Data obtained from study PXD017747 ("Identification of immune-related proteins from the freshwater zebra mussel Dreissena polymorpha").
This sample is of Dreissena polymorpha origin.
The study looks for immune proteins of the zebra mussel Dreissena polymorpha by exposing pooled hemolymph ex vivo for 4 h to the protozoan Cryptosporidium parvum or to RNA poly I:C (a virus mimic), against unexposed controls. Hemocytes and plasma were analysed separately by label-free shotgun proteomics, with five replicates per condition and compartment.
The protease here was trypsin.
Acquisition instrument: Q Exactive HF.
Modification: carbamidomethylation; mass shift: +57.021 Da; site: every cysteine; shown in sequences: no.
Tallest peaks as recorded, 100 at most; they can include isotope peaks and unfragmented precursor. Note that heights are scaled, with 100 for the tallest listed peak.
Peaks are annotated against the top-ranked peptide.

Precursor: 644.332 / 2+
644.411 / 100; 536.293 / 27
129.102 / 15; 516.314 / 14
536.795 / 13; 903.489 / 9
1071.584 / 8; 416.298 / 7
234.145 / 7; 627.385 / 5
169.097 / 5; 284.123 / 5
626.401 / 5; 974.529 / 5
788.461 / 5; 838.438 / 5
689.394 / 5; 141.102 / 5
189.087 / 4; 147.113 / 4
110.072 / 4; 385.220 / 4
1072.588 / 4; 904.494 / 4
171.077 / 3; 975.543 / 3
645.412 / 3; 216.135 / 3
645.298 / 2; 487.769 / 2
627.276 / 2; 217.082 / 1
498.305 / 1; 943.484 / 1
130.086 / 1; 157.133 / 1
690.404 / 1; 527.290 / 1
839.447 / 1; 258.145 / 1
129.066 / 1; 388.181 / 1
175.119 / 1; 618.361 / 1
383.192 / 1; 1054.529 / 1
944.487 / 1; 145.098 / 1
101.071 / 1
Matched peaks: [(147.113, "y1"), (234.145, "y2"), (618.361, "y5"), (689.394, "y6"), (788.461, "y7"), (903.489, "y8"), (974.529, "y9"), (487.769, "y9++"), (1071.584, "y10"), (536.293, "y10++"), (217.082, "b2"), (1054.529, "b10"), (129.102, "y1-H2O"), (130.086, "y1-NH3"), (216.135, "y2-H2O"), (527.290, "y10-H2O++"), (189.087, "a2"), (141.102, "internal PA-CO"), (169.097, "internal PA"), (284.123, "internal DPA"), (383.192, "internal PADV"), (385.220, "internal RVE"), (536.795, "y10++ iso1"), (904.494, "y8 iso1"), (1072.588, "y10 iso1")]
Top candidate: TDPADVARVESK
Posterior probability: 0.99
Mods: none | Formula: C53H90N16O21 | Monoisotopic mass: 1286.6466 Da | Matched intensity: 46% | Backbone bonds with an ion: 8 of 11 | Taxon: Dreissena polymorpha | Observed mass: 1286.649 Da | Residues the ladder does not order: T1-D2, R8-E10